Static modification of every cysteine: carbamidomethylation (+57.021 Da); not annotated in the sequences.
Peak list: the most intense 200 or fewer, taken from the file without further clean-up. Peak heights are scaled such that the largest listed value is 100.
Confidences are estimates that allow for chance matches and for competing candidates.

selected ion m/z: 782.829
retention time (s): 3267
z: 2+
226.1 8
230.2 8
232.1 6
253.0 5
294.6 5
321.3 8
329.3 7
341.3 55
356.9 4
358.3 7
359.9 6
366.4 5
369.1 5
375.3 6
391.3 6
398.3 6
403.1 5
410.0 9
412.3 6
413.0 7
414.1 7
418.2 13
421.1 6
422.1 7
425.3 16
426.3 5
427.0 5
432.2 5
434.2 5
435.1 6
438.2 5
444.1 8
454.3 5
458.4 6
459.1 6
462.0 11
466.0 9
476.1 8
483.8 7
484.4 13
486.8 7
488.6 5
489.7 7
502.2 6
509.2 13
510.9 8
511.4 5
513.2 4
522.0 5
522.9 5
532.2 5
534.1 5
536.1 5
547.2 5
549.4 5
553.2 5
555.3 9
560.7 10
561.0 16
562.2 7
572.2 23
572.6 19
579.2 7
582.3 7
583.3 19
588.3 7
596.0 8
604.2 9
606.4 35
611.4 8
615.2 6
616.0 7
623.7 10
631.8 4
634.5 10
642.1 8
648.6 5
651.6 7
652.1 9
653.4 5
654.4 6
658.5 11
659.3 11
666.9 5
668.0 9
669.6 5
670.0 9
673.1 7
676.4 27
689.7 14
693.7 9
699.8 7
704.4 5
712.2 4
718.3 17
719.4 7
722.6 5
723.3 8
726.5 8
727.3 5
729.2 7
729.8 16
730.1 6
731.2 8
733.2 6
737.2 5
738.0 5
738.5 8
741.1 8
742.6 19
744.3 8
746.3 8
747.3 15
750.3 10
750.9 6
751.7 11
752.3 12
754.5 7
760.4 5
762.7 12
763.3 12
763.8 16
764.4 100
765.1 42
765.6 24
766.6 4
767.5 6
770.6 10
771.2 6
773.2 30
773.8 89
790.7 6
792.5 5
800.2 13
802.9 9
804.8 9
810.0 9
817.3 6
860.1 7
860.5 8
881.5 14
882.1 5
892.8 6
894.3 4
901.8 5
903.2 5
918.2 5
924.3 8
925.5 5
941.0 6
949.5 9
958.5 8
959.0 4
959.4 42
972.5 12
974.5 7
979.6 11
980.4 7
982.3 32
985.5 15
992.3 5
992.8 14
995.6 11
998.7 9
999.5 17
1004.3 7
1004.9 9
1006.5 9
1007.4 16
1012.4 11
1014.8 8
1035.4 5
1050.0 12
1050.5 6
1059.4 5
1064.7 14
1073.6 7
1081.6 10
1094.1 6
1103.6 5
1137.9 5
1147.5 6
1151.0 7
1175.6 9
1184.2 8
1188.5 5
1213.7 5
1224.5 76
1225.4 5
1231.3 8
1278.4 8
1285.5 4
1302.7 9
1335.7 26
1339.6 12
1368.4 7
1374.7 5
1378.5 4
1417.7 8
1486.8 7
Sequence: TQCYMCDPPAPPK
Certainty: 99%
Chemical formula: C66H101N17O21S3
Matched intensity: 20%
Organism: Prymnesium parvum
Precursor neutral mass: 1563.643 Da
Order taken from the database: T1-Q2, C6-D7, P11-K13
Ions assigned: 226.1 is y2-H2O | 230.2 is b2 | 341.3 is y3 | 412.3 is y4 | 509.2 is y5 | 553.2 is b4 | 606.4 is y6 | 704.4 is y7-NH3 | 773.8 is p-H2O++ | 881.5 is y8 | 959.4 is b7 | 1012.4 is y9 | 1175.6 is y10 | 1224.5 is b10 | 1225.4 is b10 isotope | 1335.7 is y11

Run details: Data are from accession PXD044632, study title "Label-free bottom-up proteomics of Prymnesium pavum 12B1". Organism(s): Prymnesium parvum. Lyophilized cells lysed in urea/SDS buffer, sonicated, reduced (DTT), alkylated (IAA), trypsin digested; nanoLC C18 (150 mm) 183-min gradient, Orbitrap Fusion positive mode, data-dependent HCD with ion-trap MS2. Recorded for this sample: strain: 12B1; material: lyophilized cell pellet; extract: tryptic peptides (urea/SDS lysate). The enzyme used for digestion was trypsin. The measurements used Orbitrap Fusion as the mass spectrometer and CID for fragmentation. Low-resolution MS/MS; allow 0.5 m/z on fragment masses.